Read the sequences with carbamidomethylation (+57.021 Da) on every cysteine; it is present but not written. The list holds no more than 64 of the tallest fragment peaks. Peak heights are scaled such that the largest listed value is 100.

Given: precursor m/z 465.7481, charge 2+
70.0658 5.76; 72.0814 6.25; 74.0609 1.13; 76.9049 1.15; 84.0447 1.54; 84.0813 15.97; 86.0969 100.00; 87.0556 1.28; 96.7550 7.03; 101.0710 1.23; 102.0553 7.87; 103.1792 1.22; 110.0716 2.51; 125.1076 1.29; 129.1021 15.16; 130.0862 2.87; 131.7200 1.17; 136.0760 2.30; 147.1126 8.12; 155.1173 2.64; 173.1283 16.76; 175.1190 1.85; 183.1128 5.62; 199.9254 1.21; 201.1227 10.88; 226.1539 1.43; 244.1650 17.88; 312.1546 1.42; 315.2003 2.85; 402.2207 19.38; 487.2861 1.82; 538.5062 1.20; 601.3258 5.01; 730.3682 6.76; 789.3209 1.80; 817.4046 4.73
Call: LSENATAPK [0.99]
Modified residues: none
Chemical formula: C39H67N11O15
Monoisotopic mass: 929.4818 Da
Mass error: -0.2 ppm
Intensity explained: 82%
Backbone bonds with an ion: 7 of 8
Protein match: Deoxyuridine 5'-triphosphate nucleotidohydrolase (TRIADDRAFT_24211, B3RU43)
Residues the ladder does not order: A5-T6
What each peak is: 147.1126 y1; 244.1650 y2; 315.2003 y3; 487.2861 y5; 601.3258 y6; 730.3682 y7; 817.4046 y8; 201.1227 b2; 129.1021 y1-H2O; 130.0862 y1-NH3; 226.1539 y2-H2O; 183.1128 b2-H2O; 312.1546 b3-H2O; 173.1283 a2; 70.0658 immonium P; 74.0609 immonium T; 84.0447 immonium E-H2O; 84.0813 immonium K-NH3; 86.0969 immonium L/I; 87.0556 immonium N; 102.0553 immonium E

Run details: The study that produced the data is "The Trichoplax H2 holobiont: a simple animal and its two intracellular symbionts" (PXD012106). The biological material was derived from Trichoplax sp. H2. Sample conditions: material: whole animals. Protease for the digest: trypsin. Instrument: Q Exactive; fragmentation: HCD.